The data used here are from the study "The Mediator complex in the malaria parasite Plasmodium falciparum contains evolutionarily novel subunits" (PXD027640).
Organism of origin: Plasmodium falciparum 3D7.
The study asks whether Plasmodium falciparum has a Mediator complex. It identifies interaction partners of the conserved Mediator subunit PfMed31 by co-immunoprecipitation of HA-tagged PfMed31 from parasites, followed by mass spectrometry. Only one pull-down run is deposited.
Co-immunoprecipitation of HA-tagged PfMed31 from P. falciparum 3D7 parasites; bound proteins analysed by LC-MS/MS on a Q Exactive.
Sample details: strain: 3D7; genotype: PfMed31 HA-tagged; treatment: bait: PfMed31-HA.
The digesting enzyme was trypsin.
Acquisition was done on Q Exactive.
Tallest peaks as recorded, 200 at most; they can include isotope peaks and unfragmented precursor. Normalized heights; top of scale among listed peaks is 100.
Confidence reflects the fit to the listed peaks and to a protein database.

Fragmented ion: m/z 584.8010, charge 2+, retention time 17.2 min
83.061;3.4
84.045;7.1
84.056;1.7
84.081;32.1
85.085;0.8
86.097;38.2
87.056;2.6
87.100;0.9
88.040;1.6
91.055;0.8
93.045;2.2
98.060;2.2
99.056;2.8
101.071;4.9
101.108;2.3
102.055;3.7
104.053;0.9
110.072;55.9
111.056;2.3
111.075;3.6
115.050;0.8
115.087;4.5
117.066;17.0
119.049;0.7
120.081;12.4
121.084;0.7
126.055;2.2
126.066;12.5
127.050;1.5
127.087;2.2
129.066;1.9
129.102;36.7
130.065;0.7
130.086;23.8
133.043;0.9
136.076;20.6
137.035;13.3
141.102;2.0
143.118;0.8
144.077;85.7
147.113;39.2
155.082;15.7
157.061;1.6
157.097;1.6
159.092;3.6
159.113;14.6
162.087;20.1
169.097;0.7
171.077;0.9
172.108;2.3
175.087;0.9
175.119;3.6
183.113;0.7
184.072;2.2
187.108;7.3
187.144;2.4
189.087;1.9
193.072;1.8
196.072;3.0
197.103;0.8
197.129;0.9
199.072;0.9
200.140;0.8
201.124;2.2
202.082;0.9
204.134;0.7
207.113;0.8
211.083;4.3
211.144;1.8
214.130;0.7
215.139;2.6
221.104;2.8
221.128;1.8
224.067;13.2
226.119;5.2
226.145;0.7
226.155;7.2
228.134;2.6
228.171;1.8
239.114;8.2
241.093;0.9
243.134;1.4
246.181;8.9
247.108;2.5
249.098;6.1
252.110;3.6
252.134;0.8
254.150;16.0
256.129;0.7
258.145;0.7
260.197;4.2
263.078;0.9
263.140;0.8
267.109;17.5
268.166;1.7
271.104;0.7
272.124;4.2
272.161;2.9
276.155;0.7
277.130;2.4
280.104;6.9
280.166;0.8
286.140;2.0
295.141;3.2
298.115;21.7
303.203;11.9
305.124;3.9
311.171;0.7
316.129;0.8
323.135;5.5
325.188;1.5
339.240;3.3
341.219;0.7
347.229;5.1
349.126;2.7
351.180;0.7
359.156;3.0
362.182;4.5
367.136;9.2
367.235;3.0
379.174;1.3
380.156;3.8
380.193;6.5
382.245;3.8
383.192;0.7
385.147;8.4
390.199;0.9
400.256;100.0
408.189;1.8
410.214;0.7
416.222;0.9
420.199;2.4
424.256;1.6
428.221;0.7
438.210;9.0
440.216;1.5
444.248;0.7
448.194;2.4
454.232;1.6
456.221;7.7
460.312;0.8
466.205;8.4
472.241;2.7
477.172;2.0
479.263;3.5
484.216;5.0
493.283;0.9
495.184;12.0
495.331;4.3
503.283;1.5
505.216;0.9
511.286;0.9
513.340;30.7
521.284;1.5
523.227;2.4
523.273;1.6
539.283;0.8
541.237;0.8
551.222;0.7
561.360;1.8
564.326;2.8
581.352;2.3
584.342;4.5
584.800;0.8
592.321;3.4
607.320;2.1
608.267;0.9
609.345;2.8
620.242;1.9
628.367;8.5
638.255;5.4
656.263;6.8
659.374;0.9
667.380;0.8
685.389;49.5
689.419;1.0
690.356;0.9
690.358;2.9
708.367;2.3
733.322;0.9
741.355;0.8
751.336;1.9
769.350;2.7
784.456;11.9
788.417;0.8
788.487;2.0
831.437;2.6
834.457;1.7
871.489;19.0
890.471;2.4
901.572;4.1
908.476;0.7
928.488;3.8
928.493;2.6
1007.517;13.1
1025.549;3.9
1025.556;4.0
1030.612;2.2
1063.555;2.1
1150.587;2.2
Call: SGH(ox)SVGDLPGVK (prob. 75%)
Explained peaks: 84.081 (immonium K-NH3), 85.085 (immonium K-NH3 13C), 86.097 (immonium L/I), 87.100 (immonium L/I 13C), 88.040 (immonium D), 101.108 (immonium K), 110.072 (immonium H), 111.075 (immonium H 13C), 117.066 (a2), 127.050 (b2-H2O), 127.087 (int. PG-CO), 129.102 (y1-H2O), 130.086 (y1-NH3), 147.113 (y1), 155.082 (int. PG), 157.097 (int. VG), 159.113 (int. SV-CO), 169.097 (int. SV-H2O), 187.108 (int. SV), 211.083 (int. GH(ox)), 211.144 (int. LP), 228.171 (y2-H2O), 241.093 (int. H(ox)S), 246.181 (y2), 254.150 (int. PGV), 268.166 (int. LPG), 272.124 (int. VGD), 280.104 (b3-H2O), 286.140 (int. GDL), 298.115 (b3), 303.203 (y3), 359.156 (int. SVGD), 367.136 (b4-H2O), 367.235 (int. LPGV), 382.245 (y4-H2O), 383.192 (int. GDLP), 385.147 (b4), 400.256 (y4), 456.221 (a5), 466.205 (b5-H2O), 484.216 (b5), 513.340 (y5), 523.227 (b6-H2O), 541.237 (b6), 584.800 (p²⁺), 628.367 (y6), 638.255 (b7-H2O), 656.263 (b7), 667.380 (y7-H2O), 685.389 (y7), 741.355 (a8), 751.336 (b8-H2O), 769.350 (b8), 784.456 (y8), 871.489 (y9), 1007.517 (y10-NH3), 1063.555 (y11-H2O)